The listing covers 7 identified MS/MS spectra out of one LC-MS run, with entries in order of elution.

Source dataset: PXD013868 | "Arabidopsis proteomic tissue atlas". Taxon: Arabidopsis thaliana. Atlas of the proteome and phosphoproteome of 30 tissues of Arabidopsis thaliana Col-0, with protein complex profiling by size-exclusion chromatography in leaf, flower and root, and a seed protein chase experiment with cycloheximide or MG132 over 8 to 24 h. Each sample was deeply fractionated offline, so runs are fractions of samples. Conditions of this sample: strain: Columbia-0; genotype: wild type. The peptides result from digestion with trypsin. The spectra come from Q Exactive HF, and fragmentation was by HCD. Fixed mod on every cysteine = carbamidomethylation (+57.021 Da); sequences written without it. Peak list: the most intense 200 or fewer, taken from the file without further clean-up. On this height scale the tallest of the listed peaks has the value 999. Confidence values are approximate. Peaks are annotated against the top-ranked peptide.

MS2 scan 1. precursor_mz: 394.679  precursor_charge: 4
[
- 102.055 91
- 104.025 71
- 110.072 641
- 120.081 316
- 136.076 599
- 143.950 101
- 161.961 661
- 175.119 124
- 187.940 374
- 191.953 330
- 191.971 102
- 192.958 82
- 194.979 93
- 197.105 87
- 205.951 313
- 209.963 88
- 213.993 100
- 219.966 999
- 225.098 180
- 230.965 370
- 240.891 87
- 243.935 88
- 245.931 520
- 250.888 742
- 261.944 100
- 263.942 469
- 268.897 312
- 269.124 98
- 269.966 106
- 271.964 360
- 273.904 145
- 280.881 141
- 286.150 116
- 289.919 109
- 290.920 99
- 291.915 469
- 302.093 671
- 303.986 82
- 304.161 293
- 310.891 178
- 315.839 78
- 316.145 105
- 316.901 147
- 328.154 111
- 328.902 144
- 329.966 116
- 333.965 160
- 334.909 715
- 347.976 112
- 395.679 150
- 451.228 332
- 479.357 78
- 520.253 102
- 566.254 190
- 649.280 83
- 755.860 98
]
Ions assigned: 175.119 = y1 +R; 304.161 = y2 +E; 451.228 = y3 +F; 566.254 = y4 +D; 286.150 = b2 +ER; 520.253 = b4 +AY; 269.124 = b2-NH3; 316.145 = b5-H2O++; 102.055 = a1; 110.072 = imm H; 120.081 = imm F; 136.076 = imm Y
Match: ERAYEHSHDFER
P(correct): 99%
PTMs: none | Theoretical neutral mass: 1574.6862 Da | Share of listed intensity explained: 22%

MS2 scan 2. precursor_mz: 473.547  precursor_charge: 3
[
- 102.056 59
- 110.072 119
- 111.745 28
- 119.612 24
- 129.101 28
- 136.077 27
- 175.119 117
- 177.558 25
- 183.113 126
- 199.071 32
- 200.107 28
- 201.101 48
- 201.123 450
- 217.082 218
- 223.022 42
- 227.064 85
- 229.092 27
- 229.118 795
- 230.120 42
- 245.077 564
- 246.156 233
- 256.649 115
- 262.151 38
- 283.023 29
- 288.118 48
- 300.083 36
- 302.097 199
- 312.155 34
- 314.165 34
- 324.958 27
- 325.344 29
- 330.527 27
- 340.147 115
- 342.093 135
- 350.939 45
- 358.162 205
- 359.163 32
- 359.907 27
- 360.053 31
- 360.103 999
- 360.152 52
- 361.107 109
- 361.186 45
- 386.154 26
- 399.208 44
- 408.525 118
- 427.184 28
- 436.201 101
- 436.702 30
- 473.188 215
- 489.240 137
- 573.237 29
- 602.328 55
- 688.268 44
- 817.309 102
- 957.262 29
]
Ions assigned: 175.119 = y1 +R; 246.156 = y2 +A; 361.186 = y3 +D; 489.240 = y4 +Q; 602.328 = y5 +L; 573.237 = b5; 688.268 = b6 +D; 817.309 = b7 +E; 102.056 = imm E; 110.072 = imm H; 136.077 = imm Y
Match: HGYTNDELQDAR
P(correct): 90%
PTMs: none | Theoretical neutral mass: 1417.6222 Da | Share of listed intensity explained: 15% | From protein: Factor of DNA methylation 4 (FDM4, Q9LMH6)

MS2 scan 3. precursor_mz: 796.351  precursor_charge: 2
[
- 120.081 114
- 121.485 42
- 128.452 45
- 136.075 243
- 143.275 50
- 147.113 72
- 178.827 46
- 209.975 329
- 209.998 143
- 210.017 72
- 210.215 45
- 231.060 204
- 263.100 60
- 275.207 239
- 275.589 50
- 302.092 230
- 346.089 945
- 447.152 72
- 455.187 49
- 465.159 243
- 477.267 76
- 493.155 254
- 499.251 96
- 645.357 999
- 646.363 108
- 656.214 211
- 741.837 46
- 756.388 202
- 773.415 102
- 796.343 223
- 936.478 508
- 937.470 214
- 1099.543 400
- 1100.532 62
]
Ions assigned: 147.113 = y1 +K; 275.207 = y2 +K; 477.267 = y4 +SD; 645.357 = y6 +PA; 773.415 = y7 +Q; 936.478 = y8 +Y; 1099.543 = y9 +Y; 231.060 = b2 +DD; 346.089 = b3 +D; 493.155 = b4 +F; 656.214 = b5 +Y; 756.388 = y7-NH3; 465.159 = a4; 263.100 = internal DF; 499.251 = internal PASDK; 120.081 = imm F; 136.075 = imm Y; 646.363 = y6 13C
Match: DDDFYYQPASDKK
P(correct): 99%
PTMs: none | Theoretical neutral mass: 1590.6838 Da | Share of listed intensity explained: 75%

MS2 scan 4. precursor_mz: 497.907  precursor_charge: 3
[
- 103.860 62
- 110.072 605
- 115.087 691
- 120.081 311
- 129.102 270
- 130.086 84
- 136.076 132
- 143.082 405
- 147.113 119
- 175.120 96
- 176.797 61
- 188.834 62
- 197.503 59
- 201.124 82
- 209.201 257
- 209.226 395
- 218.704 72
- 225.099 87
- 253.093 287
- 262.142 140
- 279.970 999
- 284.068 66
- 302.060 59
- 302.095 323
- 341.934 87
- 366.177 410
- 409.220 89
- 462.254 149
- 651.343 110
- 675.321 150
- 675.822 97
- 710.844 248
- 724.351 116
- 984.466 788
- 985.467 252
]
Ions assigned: 147.113 = y1 +K; 262.142 = y2 +D; 462.254 = y4 +SL; 724.351 = y6 +FD; 984.466 = y8 +PY; 675.321 = y11++ +LDH; 710.844 = y12++ +A; 143.082 = b2 +AA; 129.102 = y1-H2O; 130.086 = y1-NH3; 115.087 = a2; 201.124 = internal SL; 225.099 = internal DH-CO; 253.093 = internal DH; 366.177 = internal LDH; 110.072 = imm H; 120.081 = imm F; 136.076 = imm Y; 675.822 = y11++ 13C; 985.467 = y8 13C
Match: AALDHPYFDSLDK
P(correct): 99%
PTMs: none | Theoretical neutral mass: 1490.7042 Da | Share of listed intensity explained: 66%

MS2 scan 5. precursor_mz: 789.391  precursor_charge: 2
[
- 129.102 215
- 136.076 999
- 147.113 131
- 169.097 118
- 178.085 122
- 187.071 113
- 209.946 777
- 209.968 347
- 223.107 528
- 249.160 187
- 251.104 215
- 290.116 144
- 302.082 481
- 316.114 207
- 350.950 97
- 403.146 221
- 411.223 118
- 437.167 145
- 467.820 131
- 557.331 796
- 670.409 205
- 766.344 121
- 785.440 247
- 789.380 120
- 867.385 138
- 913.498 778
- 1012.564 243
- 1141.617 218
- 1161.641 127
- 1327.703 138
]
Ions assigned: 147.113 = y1 +K; 557.331 = y5; 670.409 = y6 +L; 785.440 = y7 +D; 913.498 = y8 +Q; 1012.564 = y9 +V; 1141.617 = y10 +E; 251.104 = b2 +YS; 437.167 = b4 +GE; 129.102 = y1-H2O; 290.116 = b3-H2O; 223.107 = a2; 187.071 = internal GE; 316.114 = internal GEE; 403.146 = internal SGEE; 411.223 = internal LPEA; 136.076 = imm Y
Match: YSGEEVQDLPEAIK
P(correct): 99%
PTMs: none | Theoretical neutral mass: 1576.7621 Da | Share of listed intensity explained: 66%

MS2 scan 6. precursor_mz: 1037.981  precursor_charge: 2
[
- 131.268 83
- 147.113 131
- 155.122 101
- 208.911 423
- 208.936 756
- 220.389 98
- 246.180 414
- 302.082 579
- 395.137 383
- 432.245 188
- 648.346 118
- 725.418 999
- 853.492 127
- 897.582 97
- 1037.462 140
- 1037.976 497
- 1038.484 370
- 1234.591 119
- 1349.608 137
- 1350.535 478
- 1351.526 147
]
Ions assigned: 147.113 = y1 +K; 246.180 = y2 +V; 432.245 = y4 +AD; 725.418 = y7 +PPV; 395.137 = b3 +AYC; 1350.535 = b12; 1037.976 = prec++; 1038.484 = prec++ 13C
Match: AYCLAFDDEHGAPPVADVK
P(correct): 90%
PTMs: only the fixed ones | Theoretical neutral mass: 2073.9466 Da | Share of listed intensity explained: 54%

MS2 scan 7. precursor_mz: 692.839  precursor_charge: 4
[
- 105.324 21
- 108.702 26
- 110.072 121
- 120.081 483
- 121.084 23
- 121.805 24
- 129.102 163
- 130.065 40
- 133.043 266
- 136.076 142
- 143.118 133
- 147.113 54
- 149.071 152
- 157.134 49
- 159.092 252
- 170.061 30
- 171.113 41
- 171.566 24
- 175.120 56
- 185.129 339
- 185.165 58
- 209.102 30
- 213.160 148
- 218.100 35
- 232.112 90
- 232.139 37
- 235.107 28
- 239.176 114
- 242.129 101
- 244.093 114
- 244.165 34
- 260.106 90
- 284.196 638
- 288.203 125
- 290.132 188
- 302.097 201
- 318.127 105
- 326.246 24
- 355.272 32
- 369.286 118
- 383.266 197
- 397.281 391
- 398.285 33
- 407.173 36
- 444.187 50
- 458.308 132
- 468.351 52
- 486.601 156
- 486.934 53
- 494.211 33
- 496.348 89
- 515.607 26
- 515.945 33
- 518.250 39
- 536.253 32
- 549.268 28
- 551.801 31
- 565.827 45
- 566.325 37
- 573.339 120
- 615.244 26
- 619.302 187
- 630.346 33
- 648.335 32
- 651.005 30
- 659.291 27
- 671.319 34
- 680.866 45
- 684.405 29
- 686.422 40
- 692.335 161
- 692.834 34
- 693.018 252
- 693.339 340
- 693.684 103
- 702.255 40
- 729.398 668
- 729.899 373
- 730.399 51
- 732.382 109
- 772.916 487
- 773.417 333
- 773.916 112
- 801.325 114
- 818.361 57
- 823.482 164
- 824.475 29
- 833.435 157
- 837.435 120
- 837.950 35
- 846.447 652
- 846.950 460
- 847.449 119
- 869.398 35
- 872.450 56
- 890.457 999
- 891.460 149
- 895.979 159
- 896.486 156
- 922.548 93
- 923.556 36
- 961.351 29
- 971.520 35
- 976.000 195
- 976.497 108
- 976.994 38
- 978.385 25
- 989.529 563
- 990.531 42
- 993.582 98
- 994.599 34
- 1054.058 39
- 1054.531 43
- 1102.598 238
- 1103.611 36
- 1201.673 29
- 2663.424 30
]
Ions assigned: 175.120 = y1 +R; 232.139 = y2 +G; 458.308 = y4 +LI; 573.339 = y5 +D; 686.422 = y6 +L; 823.482 = y7 +H; 922.548 = y8 +V; 993.582 = y9 +A; 565.827 = y10++ +H; 630.346 = y11++ +E; 680.866 = y12++ +T; 729.398 = y13++ +P; 486.601 = y13+++; 772.916 = y14++ +S; 515.607 = y14+++; 846.447 = y15++ +F; 895.979 = y16++ +V; 976.000 = y17++ +C; 651.005 = y17+++; 1054.058 = y19++ +GV; 318.127 = b2 +WM; 818.361 = b7; 978.385 = b8 +C; 837.435 = y15-H2O++; 702.255 = b6-NH3; 801.325 = b7-NH3; 961.351 = b8-NH3; 290.132 = a2; 143.118 = internal AV-CO; 171.113 = internal AV; 209.102 = internal HA; 232.112 = internal VC-CO; 235.107 = internal FS; 244.093 = internal NE; 260.106 = internal VC; 284.196 = internal LIG; 407.173 = internal CVF; 494.211 = internal CVFS; 110.072 = imm H; 120.081 = imm F; 133.043 = imm C(cam); 159.092 = imm W; 121.084 = imm F 13C; 486.934 = y13+++ 13C; 515.945 = y14+++ 13C; 566.325 = y10++ 13C; 729.899 = y13++ 13C; 730.399 = y13++ 13C2; 773.417 = y14++ 13C; 773.916 = y14++ 13C2; 846.950 = y15++ 13C; 847.449 = y15++ 13C2; 896.486 = y16++ 13C; 923.556 = y8 13C; 976.497 = y17++ 13C; 976.994 = y17++ 13C2
Match: WMNETGVCVFSPTEHAVHLDLIGR
P(correct): 99%
PTMs: only the fixed ones | Theoretical neutral mass: 2767.3210 Da | Share of listed intensity explained: 55%